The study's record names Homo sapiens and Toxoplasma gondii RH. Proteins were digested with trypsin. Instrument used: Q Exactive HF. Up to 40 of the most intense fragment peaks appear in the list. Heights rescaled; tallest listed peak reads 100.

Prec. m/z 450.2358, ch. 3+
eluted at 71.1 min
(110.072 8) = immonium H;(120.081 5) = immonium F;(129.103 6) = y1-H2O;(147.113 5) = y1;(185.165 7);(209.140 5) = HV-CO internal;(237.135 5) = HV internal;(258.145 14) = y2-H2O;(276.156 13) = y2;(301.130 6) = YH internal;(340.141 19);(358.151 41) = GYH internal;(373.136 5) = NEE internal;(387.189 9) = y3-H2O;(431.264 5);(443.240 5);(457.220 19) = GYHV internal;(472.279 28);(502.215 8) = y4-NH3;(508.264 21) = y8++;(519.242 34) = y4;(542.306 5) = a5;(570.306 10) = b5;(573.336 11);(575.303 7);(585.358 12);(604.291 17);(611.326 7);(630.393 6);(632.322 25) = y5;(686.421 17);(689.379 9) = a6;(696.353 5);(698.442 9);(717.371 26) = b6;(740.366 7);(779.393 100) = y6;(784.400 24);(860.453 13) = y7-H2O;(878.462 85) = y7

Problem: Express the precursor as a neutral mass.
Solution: (m/z − 1.00728) × 3 = 1347.686 Da.

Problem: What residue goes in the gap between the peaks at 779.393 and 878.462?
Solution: The gap is 99.069, which matches valine (V), residue mass 99.068.

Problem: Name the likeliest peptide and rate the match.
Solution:
1) LGYHVFINEEK (99%)

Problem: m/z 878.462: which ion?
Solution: m/z 878.462: y7, the last 7 residues (VFINEEK), charge 1+.

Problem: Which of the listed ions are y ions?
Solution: y1, y2, y4, y5, y6, y7 and y8.

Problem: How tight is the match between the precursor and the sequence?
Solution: Theoretical m/z = 450.2347, thus error = +2.4 ppm.